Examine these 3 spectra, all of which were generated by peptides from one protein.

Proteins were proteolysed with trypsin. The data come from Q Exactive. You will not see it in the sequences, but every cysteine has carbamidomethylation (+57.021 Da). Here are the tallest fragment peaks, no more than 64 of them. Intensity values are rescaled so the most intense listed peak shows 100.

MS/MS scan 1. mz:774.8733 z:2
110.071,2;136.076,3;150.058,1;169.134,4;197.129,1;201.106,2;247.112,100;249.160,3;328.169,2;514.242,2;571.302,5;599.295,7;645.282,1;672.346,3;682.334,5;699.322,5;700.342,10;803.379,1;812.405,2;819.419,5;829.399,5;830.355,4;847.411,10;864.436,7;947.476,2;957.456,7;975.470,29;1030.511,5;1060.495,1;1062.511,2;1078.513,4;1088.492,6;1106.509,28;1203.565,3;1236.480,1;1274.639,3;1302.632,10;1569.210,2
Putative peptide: YLGGAHTFQMPVPM (99%)
Peak labels:
110.071,2 = imm(H);136.076,3 = imm(Y);150.058,1 = y1+;169.134,4 = int(PV-CO);197.129,1 = int(PV);201.106,2 = unknown;247.112,100 = y2+;249.160,3 = a2+;328.169,2 = y3-H2O+;514.242,2 = int(HTFQ);571.302,5 = a6+;599.295,7 = b6+;645.282,1 = unknown;672.346,3 = a7+;682.334,5 = b7-H2O+;699.322,5 = unknown;700.342,10 = b7+;803.379,1 = unknown;812.405,2 = unknown;819.419,5 = a8+;829.399,5 = b8-H2O+;830.355,4 = unknown;847.411,10 = b8+;864.436,7 = unknown;947.476,2 = a9+;957.456,7 = b9-H2O+;975.470,29 = b9+;1030.511,5 = unknown;1060.495,1 = unknown;1062.511,2 = unknown;1078.513,4 = a10+;1088.492,6 = b10-H2O+;1106.509,28 = b10+;1203.565,3 = b11+;1236.480,1 = unknown;1274.639,3 = a12+;1302.632,10 = b12+;1569.210,2 = unknown

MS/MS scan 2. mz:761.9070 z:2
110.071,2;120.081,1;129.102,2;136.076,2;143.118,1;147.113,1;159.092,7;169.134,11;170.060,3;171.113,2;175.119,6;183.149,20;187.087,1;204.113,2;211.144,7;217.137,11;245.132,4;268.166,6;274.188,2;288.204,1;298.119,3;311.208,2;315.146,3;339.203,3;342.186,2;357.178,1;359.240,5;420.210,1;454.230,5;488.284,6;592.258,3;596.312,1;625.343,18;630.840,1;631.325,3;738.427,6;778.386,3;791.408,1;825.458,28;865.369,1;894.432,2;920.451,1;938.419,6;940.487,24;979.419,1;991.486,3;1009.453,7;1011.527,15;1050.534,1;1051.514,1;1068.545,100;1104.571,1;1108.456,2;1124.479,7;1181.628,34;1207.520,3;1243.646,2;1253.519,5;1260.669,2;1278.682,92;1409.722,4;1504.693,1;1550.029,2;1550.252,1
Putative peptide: IMPLGADSIHEAIR (99%)
Peak labels:
110.071,2 = imm(H);120.081,1 = unknown;129.102,2 = unknown;136.076,2 = unknown;143.118,1 = int(LG-CO);147.113,1 = unknown;159.092,7 = unknown;169.134,11 = unknown;170.060,3 = unknown;171.113,2 = int(LG);175.119,6 = y1+;183.149,20 = int(PL-CO);187.087,1 = unknown;204.113,2 = unknown;211.144,7 = int(PL);217.137,11 = a2+;245.132,4 = b2+;268.166,6 = int(PLG);274.188,2 = unknown;288.204,1 = y2+;298.119,3 = unknown;311.208,2 = unknown;315.146,3 = unknown;339.203,3 = int(PLGA);342.186,2 = b3+;357.178,1 = int(LGAD);359.240,5 = y3+;420.210,1 = unknown;454.230,5 = int(PLGAD);488.284,6 = y4+;592.258,3 = unknown;596.312,1 = unknown;625.343,18 = y5+;630.840,1 = y12-H2O++;631.325,3 = unknown;738.427,6 = y6+;778.386,3 = unknown;791.408,1 = unknown;825.458,28 = y7+;865.369,1 = unknown;894.432,2 = unknown;920.451,1 = unknown;938.419,6 = unknown;940.487,24 = y8+;979.419,1 = unknown;991.486,3 = unknown;1009.453,7 = unknown;1011.527,15 = y9+;1050.534,1 = y10-H2O+;1051.514,1 = y10-NH3+;1068.545,100 = y10+;1104.571,1 = unknown;1108.456,2 = unknown;1124.479,7 = unknown;1181.628,34 = y11+;1207.520,3 = unknown;1243.646,2 = unknown;1253.519,5 = unknown;1260.669,2 = y12-H2O+;1278.682,92 = y12+;1409.722,4 = y13+;1504.693,1 = unknown;1550.029,2 = unknown;1550.252,1 = unknown

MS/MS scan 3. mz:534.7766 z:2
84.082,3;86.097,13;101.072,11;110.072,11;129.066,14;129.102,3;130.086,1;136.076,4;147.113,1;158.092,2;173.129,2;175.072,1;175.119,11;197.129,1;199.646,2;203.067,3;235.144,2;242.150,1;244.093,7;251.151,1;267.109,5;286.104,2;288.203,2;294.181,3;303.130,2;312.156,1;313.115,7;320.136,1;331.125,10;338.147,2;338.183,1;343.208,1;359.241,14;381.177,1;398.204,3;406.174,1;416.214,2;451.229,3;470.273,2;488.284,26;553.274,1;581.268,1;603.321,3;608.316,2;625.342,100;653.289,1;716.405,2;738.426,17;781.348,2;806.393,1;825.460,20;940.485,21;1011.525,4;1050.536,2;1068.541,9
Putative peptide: GADSIHEAIR (99%)
Peak labels:
84.082,3 = unknown;86.097,13 = imm(L/I);101.072,11 = a2+;110.072,11 = imm(H);129.066,14 = b2+;129.102,3 = unknown;130.086,1 = unknown;136.076,4 = unknown;147.113,1 = unknown;158.092,2 = y1-NH3+;173.129,2 = unknown;175.072,1 = int(DS-CO);175.119,11 = y1+;197.129,1 = unknown;199.646,2 = unknown;203.067,3 = int(DS);235.144,2 = unknown;242.150,1 = unknown;244.093,7 = b3+;251.151,1 = int(IH);267.109,5 = int(HE);286.104,2 = unknown;288.203,2 = y2+;294.181,3 = unknown;303.130,2 = a4+;312.156,1 = unknown;313.115,7 = b4-H2O+;320.136,1 = int(HEA-H2O);331.125,10 = b4+;338.147,2 = int(HEA);338.183,1 = int(SIH);343.208,1 = unknown;359.241,14 = y3+;381.177,1 = unknown;398.204,3 = unknown;406.174,1 = unknown;416.214,2 = unknown;451.229,3 = int(IHEA);470.273,2 = y4-H2O+;488.284,26 = y4+;553.274,1 = a6+;581.268,1 = b6+;603.321,3 = unknown;608.316,2 = y5-NH3+;625.342,100 = y5+;653.289,1 = unknown;716.405,2 = unknown;738.426,17 = y6+;781.348,2 = b8+;806.393,1 = unknown;825.460,20 = y7+;940.485,21 = y8+;1011.525,4 = y9+;1050.536,2 = unknown;1068.541,9 = parent+

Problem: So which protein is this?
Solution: Enolase (eno, A0AAE6M6D2, Treponema phagedenis).

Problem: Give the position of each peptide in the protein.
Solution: YLGGAHTFQMPVPM (133-146), IMPLGADSIHEAIR (167-180), GADSIHEAIR (171-180).

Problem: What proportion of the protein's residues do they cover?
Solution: In residues: 28 of 432, or 6%.